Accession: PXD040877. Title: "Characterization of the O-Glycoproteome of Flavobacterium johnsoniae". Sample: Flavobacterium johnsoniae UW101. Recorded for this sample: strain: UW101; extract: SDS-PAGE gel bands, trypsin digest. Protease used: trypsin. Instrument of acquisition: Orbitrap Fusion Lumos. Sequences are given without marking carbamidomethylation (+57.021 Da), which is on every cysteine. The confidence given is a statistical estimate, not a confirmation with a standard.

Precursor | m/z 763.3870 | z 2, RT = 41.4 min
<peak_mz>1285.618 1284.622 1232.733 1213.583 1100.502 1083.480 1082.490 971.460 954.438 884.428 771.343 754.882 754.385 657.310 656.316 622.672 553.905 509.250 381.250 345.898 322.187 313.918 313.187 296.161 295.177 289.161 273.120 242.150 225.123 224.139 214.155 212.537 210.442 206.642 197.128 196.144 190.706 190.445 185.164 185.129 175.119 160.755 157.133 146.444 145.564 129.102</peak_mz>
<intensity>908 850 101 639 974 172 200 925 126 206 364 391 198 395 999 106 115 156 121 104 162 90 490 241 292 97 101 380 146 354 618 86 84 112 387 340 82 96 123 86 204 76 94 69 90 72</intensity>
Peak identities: int LA-CO 157.133; y1 175.119; int LA 185.129; a2 214.155; b2-H2O 224.139; b2-NH3 225.123; b2 242.150; y2 289.161; b3-H2O 295.177; b3-NH3 296.161; b3 313.187; y4 509.250; y5 656.316; precursor-H2O++ 754.385; y6 771.343; y7 884.428; y8-NH3 954.438; y8 971.460; y9-H2O 1082.490; y9-NH3 1083.480; y9 1100.502; y10 1213.583; y11 1284.622; y11 13C 1285.618
Top candidate: QLALESLDFGYNR
Match confidence: very strong
Other candidates: nothing close
Error: +1.4 ppm | Share of listed intensity explained: 75% | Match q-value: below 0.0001 | Source protein: Secretion system C-terminal sorting domain-containing protein (Fjoh_1188, A5FKP5) | Residues: 638-650 | Protein's organism: Flavobacterium johnsoniae | Precursor neutral mass: 1524.759 Da